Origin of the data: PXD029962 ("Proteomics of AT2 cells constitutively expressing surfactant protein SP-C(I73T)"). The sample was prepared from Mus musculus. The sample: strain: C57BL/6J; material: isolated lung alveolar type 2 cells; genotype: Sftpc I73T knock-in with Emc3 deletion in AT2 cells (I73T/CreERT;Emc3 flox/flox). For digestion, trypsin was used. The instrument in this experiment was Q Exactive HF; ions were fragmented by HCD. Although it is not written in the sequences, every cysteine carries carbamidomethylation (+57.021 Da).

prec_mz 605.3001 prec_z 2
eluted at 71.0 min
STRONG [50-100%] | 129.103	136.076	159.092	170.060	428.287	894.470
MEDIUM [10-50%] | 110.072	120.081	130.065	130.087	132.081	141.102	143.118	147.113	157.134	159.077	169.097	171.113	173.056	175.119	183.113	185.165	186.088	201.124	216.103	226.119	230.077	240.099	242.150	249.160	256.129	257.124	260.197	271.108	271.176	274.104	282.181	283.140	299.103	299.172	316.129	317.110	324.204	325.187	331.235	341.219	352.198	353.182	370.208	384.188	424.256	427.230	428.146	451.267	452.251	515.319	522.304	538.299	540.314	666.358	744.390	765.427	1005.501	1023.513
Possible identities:
#1 WEEVQSYIR, probability 99%
Elemental formula: C55H80N14O17
Matched intensity: 26%
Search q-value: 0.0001
Organism: Mus musculus
Measured neutral mass: 1208.586 Da
Residues whose order the peaks leave open: Y7-I8
Peak labels:
ion	m/z
imm. Y	136.076
imm. W	159.092
y(1)	175.119
y(2)-NH3	271.176
b(2)	316.129
y(3)	451.267
y(4)	538.299
y(5)	666.358
y(6)	765.427
y(7)	894.470
y(8)-H2O	1005.501
y(8)	1023.513